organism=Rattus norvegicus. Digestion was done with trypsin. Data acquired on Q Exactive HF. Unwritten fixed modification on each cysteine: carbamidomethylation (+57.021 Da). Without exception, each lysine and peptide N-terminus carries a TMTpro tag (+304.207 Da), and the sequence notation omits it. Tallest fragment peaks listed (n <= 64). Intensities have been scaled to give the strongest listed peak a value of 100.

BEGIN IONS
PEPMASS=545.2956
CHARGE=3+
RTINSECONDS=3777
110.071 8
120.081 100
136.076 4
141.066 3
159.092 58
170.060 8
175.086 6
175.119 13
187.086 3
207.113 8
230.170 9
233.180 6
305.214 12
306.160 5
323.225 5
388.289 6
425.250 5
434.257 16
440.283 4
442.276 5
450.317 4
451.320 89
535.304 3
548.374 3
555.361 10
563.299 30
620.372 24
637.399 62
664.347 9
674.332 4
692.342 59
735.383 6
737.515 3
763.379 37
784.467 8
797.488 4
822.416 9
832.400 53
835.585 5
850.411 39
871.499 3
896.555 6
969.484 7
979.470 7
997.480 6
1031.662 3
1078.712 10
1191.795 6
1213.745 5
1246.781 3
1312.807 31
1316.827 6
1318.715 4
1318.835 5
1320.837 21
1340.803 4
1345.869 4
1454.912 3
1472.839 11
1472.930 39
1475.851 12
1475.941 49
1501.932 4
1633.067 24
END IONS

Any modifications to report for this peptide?
No reportable modification.

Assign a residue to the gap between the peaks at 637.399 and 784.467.
The gap comes to 147.068. The residue that fits is phenylalanine (F), residue mass 147.068.

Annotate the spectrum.
y1 (451.320), y2 (637.399), y3 (784.467), y4 (871.499), b1 (434.257), b2 (563.299), b3 (692.342), b4 (763.379), b5 (850.411), b6 (997.480), y2-NH3 (620.372), b3-H2O (674.332), b5-H2O (832.400), b6-H2O (979.470), a2 (535.304), a3 (664.347), a4 (735.383), a5 (822.416), a6 (969.484), immonium F (120.081), immonium W (159.092), tag ion (305.214)

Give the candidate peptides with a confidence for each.
EEEASFWK
Confidence: secure

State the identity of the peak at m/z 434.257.
The peak at m/z 434.257 comes from b1, that is, the first residue (E), charge 1+.

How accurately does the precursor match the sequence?
Compared with the calculated m/z (545.2954), the error amounts to +0.3 ppm.

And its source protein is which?
Similar to human chromosome 1 open reading frame 198 (C19h1orf198, D3ZY47), residues 186 to 193.